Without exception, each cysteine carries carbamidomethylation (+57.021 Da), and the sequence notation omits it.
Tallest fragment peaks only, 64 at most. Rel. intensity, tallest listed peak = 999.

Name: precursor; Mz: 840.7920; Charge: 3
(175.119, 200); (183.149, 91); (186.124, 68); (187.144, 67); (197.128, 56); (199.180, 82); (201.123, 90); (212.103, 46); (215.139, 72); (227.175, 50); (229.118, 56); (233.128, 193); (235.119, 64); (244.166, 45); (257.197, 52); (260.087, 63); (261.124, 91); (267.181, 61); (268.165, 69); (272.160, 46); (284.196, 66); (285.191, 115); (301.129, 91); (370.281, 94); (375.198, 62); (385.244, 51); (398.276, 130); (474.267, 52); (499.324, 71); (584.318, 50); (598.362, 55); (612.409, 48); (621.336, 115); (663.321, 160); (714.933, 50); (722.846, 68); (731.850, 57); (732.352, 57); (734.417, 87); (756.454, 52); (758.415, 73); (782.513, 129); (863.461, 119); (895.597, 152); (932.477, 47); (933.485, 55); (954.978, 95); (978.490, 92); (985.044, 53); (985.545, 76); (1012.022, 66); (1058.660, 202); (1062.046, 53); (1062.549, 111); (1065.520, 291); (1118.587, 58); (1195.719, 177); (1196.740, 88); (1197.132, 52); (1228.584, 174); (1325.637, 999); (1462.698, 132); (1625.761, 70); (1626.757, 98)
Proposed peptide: KGVLTLGIIYHPYSDEIFVAER
How sure: very strong
Close rivals: -
Formula: C118H182N28O33; Matched intensity: 84%; Source protein: Inositol-1-monophosphatase (suhB, C7GE56); Protein positions: 105-126; Organism: Roseburia intestinalis
Explained peaks:
175.119: y1
186.124: b2
187.144: int LT-CO
197.128: int LT-H2O
199.180: int II-CO
215.139: int LT
227.175: int II
233.128: int PY-CO
235.119: int HP
257.197: a3
261.124: int PY
267.181: b3-H2O
268.165: b3-NH3
272.160: int TLG
284.196: int LGI
285.191: b3
301.129: int YH
370.281: a4
375.198: y3
385.244: int LTLG
398.276: b4
474.267: y4
499.324: b5
598.362: b11²⁺
612.409: b6
621.336: y5
663.321: y11²⁺
722.846: y12-H2O²⁺
731.850: y12²⁺
732.352: y12²⁺ M+1
734.417: y6
782.513: b8
863.461: y7
895.597: b9
954.978: y16²⁺
978.490: y8
1058.660: b10
1062.046: y18²⁺
1062.549: y18²⁺ M+1
1065.520: y9
1118.587: y19²⁺
1195.719: b11
1228.584: y10
1325.637: y11
1462.698: y12
1625.761: y13
1626.757: y13 M+1

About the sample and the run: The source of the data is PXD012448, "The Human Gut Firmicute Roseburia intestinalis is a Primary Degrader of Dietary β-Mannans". The specimen is from Roseburia intestinalis L1-82. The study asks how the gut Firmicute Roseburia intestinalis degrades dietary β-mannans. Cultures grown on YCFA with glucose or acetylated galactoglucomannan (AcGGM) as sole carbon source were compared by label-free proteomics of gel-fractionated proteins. Conditions of this sample: strain: L1-82; genome: PRJNA30005; medium: YCFA with 0.5% glucose; time: mid-exponential phase. Digestion was done with trypsin. Instrument: Q Exactive (fragmentation by HCD).